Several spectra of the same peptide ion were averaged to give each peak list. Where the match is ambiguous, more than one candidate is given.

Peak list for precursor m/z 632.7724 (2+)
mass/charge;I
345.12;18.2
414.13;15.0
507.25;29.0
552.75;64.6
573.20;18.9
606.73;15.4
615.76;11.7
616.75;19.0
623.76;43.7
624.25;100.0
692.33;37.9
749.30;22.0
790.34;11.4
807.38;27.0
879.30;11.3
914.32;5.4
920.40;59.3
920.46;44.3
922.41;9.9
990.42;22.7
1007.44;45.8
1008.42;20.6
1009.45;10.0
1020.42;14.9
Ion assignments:
b3	345.12
y4	507.25
y10^2	552.75
b5	573.20
parent-H2O^2	623.76
parent-NH3^2	624.25
y6	692.33
y9-NH3	990.42
y9	1007.44
Possible identities: {"C(cam)PSNNGQSSWK": 0.99}
Modifications: carbamidomethylation on C1
Monoisotopic mass: 1263.5302 Da
Bonds covered: 5 of 10
Order not shown by the fragments: G6-Q7, S8-K11

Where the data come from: The sample comes from Zea mays. The method of fragmentation was CID.